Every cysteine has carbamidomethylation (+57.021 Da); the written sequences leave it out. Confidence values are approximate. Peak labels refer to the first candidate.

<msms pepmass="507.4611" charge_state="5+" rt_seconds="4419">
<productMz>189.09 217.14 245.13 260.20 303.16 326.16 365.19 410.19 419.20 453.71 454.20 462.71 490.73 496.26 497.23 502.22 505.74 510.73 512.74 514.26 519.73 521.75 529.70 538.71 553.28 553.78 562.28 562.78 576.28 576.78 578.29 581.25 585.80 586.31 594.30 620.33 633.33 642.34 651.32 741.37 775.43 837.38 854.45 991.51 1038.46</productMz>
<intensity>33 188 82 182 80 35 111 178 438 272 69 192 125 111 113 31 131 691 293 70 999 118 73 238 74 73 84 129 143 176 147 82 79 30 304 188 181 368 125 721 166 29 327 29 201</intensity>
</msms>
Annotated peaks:
y2: 260.20
y10²⁺: 585.80
y11²⁺: 642.34
b4: 514.26
b5: 651.32
b5²⁺: 326.16
b7: 837.38
b7²⁺: 419.20
b8²⁺: 462.71
b9: 1038.46
b9²⁺: 519.73
b10²⁺: 576.28
y10-H2O²⁺: 576.78
y11-H2O²⁺: 633.33
b4-H2O: 496.26
b7-H2O²⁺: 410.19
b8-H2O²⁺: 453.71
b8-NH3²⁺: 454.20
b9-H2O²⁺: 510.73
IM-CO internal: 217.14
IM internal: 245.13
Rank 1: ELRDHADSNIVIMLIGNKTDLK plus a calcium ion in place of two protons (+37.947 Da), site not determined
Estimated confidence: low, 40%
Next best: none found
Neutral mass: 2532.269 Da

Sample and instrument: Organism: Arabidopsis thaliana. The study sought candidate interactors of post-Golgi Rab GTPases in Arabidopsis roots. GFP-tagged RAB-A5c, RAB-A2a and RAB-G3f were pulled down with anti-GFP beads from crosslinked microsomes, with untagged wild-type Col-0 plants as control, about three replicates per line. Interactor lists were ranked by comparing the proteomes. Sample details: strain: Col-0; material: roots; treatment: naphthyl acetic acid; dose: 5 µM; time: 3 days after treatment (17 days growth); medium: 0.3x Murashige and Skoog, 1% sucrose, liquid; extract: anti-GFP co-immunoprecipitation of crosslinked microsomes. Digestion: trypsin. The measurements were made on Q Exactive.